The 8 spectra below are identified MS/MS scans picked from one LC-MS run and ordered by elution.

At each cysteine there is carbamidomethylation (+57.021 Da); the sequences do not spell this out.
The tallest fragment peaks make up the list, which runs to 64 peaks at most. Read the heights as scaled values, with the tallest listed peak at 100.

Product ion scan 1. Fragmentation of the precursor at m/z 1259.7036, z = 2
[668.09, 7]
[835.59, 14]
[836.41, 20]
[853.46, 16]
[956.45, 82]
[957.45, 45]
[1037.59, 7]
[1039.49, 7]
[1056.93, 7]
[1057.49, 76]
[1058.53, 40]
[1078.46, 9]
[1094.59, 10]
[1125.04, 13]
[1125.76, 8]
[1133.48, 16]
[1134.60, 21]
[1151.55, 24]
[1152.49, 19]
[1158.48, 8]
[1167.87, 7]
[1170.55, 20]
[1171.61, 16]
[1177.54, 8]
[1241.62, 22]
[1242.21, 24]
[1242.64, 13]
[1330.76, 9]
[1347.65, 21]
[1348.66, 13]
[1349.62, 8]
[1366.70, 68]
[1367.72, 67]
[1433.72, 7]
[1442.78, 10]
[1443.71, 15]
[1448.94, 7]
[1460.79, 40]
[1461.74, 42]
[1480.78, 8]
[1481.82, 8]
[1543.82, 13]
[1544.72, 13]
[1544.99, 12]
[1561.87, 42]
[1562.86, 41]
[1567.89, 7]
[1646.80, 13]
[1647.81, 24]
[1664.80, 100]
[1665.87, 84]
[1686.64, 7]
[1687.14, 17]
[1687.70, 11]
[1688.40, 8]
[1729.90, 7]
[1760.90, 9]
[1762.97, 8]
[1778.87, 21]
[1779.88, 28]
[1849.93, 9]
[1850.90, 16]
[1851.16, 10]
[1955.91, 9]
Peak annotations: 956.45 -> y9, 1057.49 -> y10 +T, 1170.55 -> y11 +L, 1366.70 -> y13 +PV, 1480.78 -> y14 +N, 1567.89 -> y15 +S, 1664.80 -> y16 +P, 1778.87 -> y17 +N, 1849.93 -> y18 +A, 853.46 -> b9, 1037.59 -> b11 +PS, 1151.55 -> b12 +N, 1347.65 -> b14 +PV, 1460.79 -> b15 +L, 1561.87 -> b16 +T, 1039.49 -> y10-H2O, 1646.80 -> y16-H2O, 1647.81 -> y16-NH3, 1760.90 -> y17-H2O, 835.59 -> b9-H2O, 836.41 -> b9-NH3, 1133.48 -> b12-H2O, 1134.60 -> b12-NH3, 1330.76 -> b14-NH3, 1442.78 -> b15-H2O, 1443.71 -> b15-NH3, 1543.82 -> b16-H2O, 957.45 -> y9 isotope, 1058.53 -> y10 isotope, 1152.49 -> b12 isotope, 1171.61 -> y11 isotope, 1367.72 -> y13 isotope, 1461.74 -> b15 isotope, 1481.82 -> y14 isotope, 1544.72 -> b16-H2O isotope, 1562.86 -> b16 isotope, 1665.87 -> y16 isotope, 1779.88 -> y17 isotope
First choice: ALVATLVANPSNPVLTPEIAEQAAK picked at isotope +1 (probable)
Backbone bonds with an ion: 9 of 24

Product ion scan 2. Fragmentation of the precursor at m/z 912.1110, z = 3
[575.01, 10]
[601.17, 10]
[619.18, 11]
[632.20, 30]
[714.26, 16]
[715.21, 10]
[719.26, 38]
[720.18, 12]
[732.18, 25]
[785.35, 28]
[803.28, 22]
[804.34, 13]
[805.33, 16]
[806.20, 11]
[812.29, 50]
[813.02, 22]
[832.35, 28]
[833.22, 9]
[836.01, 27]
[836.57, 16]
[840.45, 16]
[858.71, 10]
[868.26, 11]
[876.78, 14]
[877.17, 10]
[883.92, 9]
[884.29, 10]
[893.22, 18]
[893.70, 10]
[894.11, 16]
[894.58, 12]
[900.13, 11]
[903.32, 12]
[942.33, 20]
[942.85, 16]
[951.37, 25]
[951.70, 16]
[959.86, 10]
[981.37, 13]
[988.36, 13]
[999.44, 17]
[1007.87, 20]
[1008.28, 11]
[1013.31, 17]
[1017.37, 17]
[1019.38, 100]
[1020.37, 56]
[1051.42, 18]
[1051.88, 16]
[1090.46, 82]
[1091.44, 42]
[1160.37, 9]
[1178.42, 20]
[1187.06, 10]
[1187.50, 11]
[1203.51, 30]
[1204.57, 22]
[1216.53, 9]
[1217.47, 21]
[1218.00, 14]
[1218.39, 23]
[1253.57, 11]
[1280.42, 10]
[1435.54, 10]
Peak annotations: 632.20 -> y6, 719.26 -> y7 +S, 832.35 -> y8 +L, 903.32 -> y9 +A, 1017.37 -> y10 +N, 876.78 -> y17++, 868.26 -> b8, 981.37 -> b9 +L, 858.71 -> b16++, 951.37 -> b18++ +NA, 1007.87 -> b19++ +L, 1051.42 -> b20++ +S, 1187.06 -> b23++ +GTI, 1217.47 -> y12-H2O, 720.18 -> y7 isotope, 833.22 -> y8 isotope
First choice: EHIGFNGLLLSDDSSMNALSGTIGER picked at isotope +1 (probable)
Backbone bonds with an ion: 8 of 25

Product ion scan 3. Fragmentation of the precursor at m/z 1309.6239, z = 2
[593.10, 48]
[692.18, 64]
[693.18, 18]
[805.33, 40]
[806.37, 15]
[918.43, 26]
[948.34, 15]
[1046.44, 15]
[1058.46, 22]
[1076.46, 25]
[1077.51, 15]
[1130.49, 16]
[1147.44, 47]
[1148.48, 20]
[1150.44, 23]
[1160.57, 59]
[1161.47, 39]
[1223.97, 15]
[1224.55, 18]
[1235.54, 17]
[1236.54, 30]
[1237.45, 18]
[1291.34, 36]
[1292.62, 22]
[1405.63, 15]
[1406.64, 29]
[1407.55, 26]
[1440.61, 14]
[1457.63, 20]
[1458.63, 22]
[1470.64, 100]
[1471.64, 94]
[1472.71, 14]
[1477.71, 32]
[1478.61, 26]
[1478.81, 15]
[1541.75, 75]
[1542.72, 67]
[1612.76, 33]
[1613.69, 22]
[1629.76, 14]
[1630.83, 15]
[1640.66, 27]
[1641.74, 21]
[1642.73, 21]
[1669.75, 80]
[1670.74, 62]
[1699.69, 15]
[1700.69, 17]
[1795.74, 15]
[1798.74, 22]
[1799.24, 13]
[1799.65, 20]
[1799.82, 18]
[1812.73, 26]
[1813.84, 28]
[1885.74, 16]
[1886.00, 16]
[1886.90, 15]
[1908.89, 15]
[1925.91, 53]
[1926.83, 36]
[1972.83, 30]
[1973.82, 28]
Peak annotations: 593.10 -> y5, 692.18 -> y6 +V, 805.33 -> y7 +I, 918.43 -> y8 +L, 1046.44 -> y9 +Q, 1160.57 -> y10 +N, 1470.64 -> y12 +YF, 1541.75 -> y13 +A, 1612.76 -> y14 +A, 1669.75 -> y15 +G, 1798.74 -> y16 +E, 1885.74 -> y17 +S, 1972.83 -> y18 +S, 1150.44 -> y21++ +QQA, 1224.55 -> y22++ +F, 948.34 -> b9, 1076.46 -> b11 +GA, 1147.44 -> b12 +A, 1457.63 -> b14 +YF, 1699.69 -> b16 +NQ, 1812.73 -> b17 +L, 1925.91 -> b18 +I, 1058.46 -> b11-H2O, 1130.49 -> b12-NH3, 1292.62 -> b13-H2O, 1440.61 -> b14-NH3, 1795.74 -> b17-NH3, 1908.89 -> b18-NH3, 693.18 -> y6 isotope, 806.37 -> y7 isotope, 1077.51 -> b11 isotope, 1148.48 -> b12 isotope, 1161.47 -> y10 isotope, 1458.63 -> b14 isotope, 1471.64 -> y12 isotope, 1542.72 -> y13 isotope, 1613.69 -> y14 isotope, 1670.74 -> y15 isotope, 1700.69 -> b16 isotope, 1813.84 -> b17 isotope, 1926.83 -> b18 isotope, 1973.82 -> y18 isotope
First choice: AVFQQASSEGAAYFNQLIVDDESK picked at isotope +1 (probable)
Backbone bonds with an ion: 15 of 23

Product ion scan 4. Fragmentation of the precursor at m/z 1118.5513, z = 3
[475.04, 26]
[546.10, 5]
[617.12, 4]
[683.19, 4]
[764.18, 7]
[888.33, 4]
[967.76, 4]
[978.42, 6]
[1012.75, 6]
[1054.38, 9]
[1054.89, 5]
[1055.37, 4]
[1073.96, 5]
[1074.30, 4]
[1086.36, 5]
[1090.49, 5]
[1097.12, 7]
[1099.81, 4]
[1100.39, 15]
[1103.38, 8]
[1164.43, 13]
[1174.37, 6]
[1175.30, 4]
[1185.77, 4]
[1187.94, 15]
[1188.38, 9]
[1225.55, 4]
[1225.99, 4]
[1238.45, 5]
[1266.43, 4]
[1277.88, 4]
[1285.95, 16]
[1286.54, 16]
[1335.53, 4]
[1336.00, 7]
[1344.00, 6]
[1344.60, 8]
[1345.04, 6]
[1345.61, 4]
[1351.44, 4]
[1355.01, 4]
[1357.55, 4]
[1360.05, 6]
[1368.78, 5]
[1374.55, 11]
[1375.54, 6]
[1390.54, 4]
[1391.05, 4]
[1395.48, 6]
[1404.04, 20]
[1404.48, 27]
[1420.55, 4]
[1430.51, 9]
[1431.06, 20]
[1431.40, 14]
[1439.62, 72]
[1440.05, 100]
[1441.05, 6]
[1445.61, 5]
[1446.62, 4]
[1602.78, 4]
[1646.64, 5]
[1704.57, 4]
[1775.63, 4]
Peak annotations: 475.04 -> y5, 546.10 -> y6 +A, 617.12 -> y7 +A, 978.42 -> y10 +TIM[+15.9949], 1164.43 -> y11 +W, 1285.95 -> y25++, 1335.53 -> y26++ +V, 683.19 -> b7, 1103.38 -> b11, 1174.37 -> b12 +A, 1374.55 -> b14 +SL, 1646.64 -> b17 +SGQ, 1775.63 -> b18 +E, 888.33 -> b18++, 1187.94 -> b23++, 1238.45 -> b24++ +T, 1368.78 -> b26++ +IM[+15.9949], 1404.48 -> b27++ +A, 1440.05 -> b28++ +A, 1357.55 -> b14-NH3, 1430.51 -> b28-H2O++, 1175.30 -> b12 isotope
First choice: VPSAVDNVGTYASLSGQELATQWTIM[+15.9949]AAPGSSK picked at isotope +1 (probable)
Backbone bonds with an ion: 13 of 32

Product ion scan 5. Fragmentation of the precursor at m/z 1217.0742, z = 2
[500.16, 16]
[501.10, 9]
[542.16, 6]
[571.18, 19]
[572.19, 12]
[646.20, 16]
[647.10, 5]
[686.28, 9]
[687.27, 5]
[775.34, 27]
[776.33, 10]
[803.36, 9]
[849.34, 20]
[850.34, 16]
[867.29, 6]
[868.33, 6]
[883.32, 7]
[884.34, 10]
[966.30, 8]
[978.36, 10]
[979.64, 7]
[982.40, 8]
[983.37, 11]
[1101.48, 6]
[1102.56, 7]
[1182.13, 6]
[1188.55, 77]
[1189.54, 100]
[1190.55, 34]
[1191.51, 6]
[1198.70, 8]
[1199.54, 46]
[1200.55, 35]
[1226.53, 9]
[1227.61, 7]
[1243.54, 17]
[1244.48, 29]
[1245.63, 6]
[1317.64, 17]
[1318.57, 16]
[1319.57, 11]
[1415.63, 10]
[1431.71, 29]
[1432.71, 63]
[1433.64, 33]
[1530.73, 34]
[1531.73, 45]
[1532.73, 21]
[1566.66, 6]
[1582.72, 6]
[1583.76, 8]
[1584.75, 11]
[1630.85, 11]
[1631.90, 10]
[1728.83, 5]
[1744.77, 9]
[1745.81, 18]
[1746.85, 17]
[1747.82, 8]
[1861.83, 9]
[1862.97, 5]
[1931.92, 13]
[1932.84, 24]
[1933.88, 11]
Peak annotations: 500.16 -> y4, 571.18 -> y5 +A, 686.28 -> y6 +D, 849.34 -> y7 +Y, 978.36 -> y8 +E, 1188.55 -> y10 +PL, 1317.64 -> y11 +E, 1432.71 -> y12 +N[+0.9840], 1531.73 -> y13 +V, 1630.85 -> y14 +V, 1745.81 -> y15 +D, 1931.92 -> y16 +W, 966.30 -> y16++, 687.27 -> b6, 1244.48 -> b11, 1583.76 -> b14 +PLE, 1861.83 -> b16 +YD, 1932.84 -> b17 +A, 1415.63 -> y12-NH3, 883.32 -> b8-H2O, 884.34 -> b8-NH3, 982.40 -> b9-H2O, 983.37 -> b9-NH3, 1226.53 -> b11-H2O, 1566.66 -> b14-NH3, 1245.63 -> b11 isotope, 1318.57 -> y11 isotope, 1433.64 -> y12 isotope, 1532.73 -> y13 isotope, 1631.90 -> y14 isotope, 1862.97 -> b16 isotope, 1933.88 -> b17 isotope
First choice: NSIDAWDVVN[+0.9840]EPLEYDAPDLR picked at isotope +1 (probable)
Backbone bonds with an ion: 12 of 20

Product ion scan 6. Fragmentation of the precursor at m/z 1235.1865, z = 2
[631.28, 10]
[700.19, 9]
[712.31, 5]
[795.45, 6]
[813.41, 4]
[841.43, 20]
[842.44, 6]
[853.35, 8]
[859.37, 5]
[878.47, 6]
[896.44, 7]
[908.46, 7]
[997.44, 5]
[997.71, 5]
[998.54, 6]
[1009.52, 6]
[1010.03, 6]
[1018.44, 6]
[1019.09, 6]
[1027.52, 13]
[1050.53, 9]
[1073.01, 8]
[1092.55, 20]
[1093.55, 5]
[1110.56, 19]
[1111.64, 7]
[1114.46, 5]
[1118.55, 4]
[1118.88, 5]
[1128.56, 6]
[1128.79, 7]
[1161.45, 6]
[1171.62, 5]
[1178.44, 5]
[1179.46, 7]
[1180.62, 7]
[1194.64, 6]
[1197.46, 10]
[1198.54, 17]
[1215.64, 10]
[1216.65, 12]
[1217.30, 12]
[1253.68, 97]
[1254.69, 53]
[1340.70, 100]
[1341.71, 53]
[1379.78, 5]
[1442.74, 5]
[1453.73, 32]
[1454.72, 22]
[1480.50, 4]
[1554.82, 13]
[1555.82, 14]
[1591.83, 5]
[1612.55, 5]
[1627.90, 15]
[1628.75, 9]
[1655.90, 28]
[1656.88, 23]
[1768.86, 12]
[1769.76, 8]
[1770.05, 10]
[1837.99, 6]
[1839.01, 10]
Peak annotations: 631.28 -> y6, 841.43 -> y8 +PL, 1027.52 -> y10 +GE, 1253.68 -> y12 +PE, 1340.70 -> y13 +S, 1453.73 -> y14 +L, 1554.82 -> y15 +T, 1655.90 -> y16 +T, 1768.86 -> y17 +I, 1018.44 -> y20++ +PAV, 1092.55 -> y21++ +F, 700.19 -> b7, 813.41 -> b8 +I, 1128.56 -> b11 +TTL, 1215.64 -> b12 +S, 1627.90 -> b16, 1837.99 -> b18 +PL, 795.45 -> b8-H2O, 896.44 -> b9-H2O, 997.44 -> b10-H2O, 998.54 -> b10-NH3, 1110.56 -> b11-H2O, 842.44 -> y8 isotope, 1111.64 -> b11-H2O isotope, 1254.69 -> y12 isotope, 1341.71 -> y13 isotope, 1454.72 -> y14 isotope, 1555.82 -> y15 isotope, 1628.75 -> b16 isotope, 1656.88 -> y16 isotope, 1769.76 -> y17 isotope
First choice: LATFPAVITTLSPEGEPLSVGQLK picked at isotope +1 (secure)
Backbone bonds with an ion: 11 of 23

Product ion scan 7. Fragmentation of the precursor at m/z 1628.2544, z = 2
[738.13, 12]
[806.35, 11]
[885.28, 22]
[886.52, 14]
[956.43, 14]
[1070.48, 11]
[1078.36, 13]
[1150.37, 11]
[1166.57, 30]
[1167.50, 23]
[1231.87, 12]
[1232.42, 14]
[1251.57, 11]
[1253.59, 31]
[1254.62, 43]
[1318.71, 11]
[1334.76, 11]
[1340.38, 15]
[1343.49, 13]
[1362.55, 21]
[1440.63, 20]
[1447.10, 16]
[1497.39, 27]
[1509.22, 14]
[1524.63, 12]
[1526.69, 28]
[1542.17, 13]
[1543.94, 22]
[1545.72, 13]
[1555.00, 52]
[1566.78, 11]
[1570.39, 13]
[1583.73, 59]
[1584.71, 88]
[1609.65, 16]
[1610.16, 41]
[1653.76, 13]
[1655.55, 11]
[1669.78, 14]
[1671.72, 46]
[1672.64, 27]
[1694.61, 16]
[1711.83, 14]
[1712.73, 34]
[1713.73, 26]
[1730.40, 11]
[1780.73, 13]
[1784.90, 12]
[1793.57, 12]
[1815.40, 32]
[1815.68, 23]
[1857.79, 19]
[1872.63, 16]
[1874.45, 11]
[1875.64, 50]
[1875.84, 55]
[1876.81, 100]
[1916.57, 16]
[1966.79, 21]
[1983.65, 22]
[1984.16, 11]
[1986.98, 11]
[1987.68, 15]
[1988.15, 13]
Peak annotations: 885.28 -> y7, 956.43 -> y8 +A, 1166.57 -> y10 +PL, 1253.59 -> y11 +S, 1526.69 -> y14 +SGE, 1583.73 -> y15 +G, 1712.73 -> y16 +E, 1875.84 -> y17 +Y, 1671.72 -> b13, 1815.68 -> b15 +GS, 1872.63 -> b16 +G, 1857.79 -> y17-H2O, 1070.48 -> b9-NH3, 1232.42 -> b10-H2O, 1362.55 -> b11-NH3, 1524.63 -> b12-H2O, 1983.65 -> b17-H2O, 1167.50 -> y10 isotope, 1672.64 -> b13 isotope, 1713.73 -> y16 isotope
First choice: ATATQWQWNYEYEGSGESPLAFDSYLLK picked at isotope +1 (probable)
Backbone bonds with an ion: 10 of 27

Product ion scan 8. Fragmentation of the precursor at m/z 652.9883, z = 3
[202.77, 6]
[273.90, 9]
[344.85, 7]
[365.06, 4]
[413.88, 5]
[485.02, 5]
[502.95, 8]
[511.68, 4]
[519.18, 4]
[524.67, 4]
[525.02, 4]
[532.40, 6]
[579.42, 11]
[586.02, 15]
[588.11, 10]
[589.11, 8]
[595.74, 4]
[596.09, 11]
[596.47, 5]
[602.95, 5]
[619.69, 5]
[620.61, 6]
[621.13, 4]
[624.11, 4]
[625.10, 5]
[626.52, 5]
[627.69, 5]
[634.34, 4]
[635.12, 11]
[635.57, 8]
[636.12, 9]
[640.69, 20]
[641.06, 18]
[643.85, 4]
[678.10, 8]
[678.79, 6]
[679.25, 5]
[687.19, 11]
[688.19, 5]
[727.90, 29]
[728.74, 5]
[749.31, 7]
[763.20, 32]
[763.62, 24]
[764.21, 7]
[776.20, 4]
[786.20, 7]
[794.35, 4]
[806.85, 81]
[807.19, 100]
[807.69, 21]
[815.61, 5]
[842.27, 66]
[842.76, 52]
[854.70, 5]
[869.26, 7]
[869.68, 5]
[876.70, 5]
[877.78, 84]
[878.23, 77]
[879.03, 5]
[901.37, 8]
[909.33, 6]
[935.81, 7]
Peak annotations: 588.11 -> y5, 687.19 -> y6 +V, 786.20 -> y7 +V, 901.37 -> y8 +D, 524.67 -> y9++ +F, 678.10 -> y12++ +D[+21.9819]AV, 727.90 -> y13++ +V, 763.20 -> y14++ +A, 807.19 -> y15++ +S, 842.27 -> y16++ +A, 877.78 -> y17++ +A, 273.90 -> b3 +SDA, 502.95 -> b6 +ASA, 909.33 -> b10, 586.02 -> b12++ +FD, 635.57 -> b13++ +V, 749.31 -> b15++ +VQ, 485.02 -> b6-H2O, 688.19 -> y6 isotope
First choice: SDAASAVDAVFDVVQAELK, carrying a sodium ion in place of a proton (+21.982 Da) at an undetermined site (probable)

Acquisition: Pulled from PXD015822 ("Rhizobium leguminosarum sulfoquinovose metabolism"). organism=Rhizobium cf. leguminosarum. Sample conditions: material: whole cell lysate; treatment: sulfoquinovose. Proteins were digested with trypsin. Instrument: LTQ Orbitrap Elite; fragmentation: CID. Fragments were measured at unit resolution, so match them within 0.5 m/z.